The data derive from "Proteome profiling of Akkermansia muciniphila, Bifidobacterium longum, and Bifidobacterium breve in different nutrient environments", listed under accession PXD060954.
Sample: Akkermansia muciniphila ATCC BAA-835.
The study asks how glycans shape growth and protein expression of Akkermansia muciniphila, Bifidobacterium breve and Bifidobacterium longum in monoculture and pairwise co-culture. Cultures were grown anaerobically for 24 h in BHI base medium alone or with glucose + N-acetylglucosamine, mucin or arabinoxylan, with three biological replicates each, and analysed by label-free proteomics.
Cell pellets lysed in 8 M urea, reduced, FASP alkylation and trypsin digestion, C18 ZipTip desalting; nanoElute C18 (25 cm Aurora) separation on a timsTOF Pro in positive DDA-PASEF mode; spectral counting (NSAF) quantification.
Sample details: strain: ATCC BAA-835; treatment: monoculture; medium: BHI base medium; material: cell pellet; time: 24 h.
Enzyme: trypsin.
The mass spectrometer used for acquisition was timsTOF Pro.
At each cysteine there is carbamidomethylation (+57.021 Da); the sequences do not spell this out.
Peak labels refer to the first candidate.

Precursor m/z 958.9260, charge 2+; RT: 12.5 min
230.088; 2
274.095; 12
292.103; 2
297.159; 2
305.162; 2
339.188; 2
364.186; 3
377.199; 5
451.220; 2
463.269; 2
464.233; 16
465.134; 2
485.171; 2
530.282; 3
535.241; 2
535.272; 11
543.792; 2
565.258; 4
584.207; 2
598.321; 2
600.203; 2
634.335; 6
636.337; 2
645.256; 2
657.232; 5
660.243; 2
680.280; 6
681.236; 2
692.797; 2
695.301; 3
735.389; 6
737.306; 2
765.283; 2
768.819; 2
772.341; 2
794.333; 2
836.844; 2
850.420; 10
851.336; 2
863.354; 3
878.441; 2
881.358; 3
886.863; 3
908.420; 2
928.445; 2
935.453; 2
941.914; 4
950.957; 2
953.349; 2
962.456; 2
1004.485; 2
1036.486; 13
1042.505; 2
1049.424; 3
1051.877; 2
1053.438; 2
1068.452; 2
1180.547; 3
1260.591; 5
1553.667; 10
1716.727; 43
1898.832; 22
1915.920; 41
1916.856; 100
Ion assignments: 377.199 = y3 +TEK; 464.233 = y4 +S; 535.272 = y5 +A; 634.335 = y6 +V; 735.389 = y7 +T; 850.420 = y8 +N[+0.9840]; 1036.486 = y9 +W; 1180.547 = y11 +GS; 1553.667 = y15; 1716.727 = y16 +Y; 908.420 = y17^2 +V; 364.186 = b3 +TVY; 451.220 = b4 +S; 565.258 = b5 +N; 680.280 = b6 +D; 737.306 = b7 +G; 794.333 = b8 +G; 881.358 = b9 +S; 768.819 = y15-NH3^2; 863.354 = b9-H2O; 1049.424 = b10-H2O; 1916.856 = prec
What it could be:
1. TVYSNDGGSWN[+0.9840]TVASTEK - very strong, 99%
Molecular formula: C81H121N21O33; Backbone bonds with an ion: 15 of 17; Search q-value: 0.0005; Species: Akkermansia muciniphila; Measured neutral mass: 1915.837 Da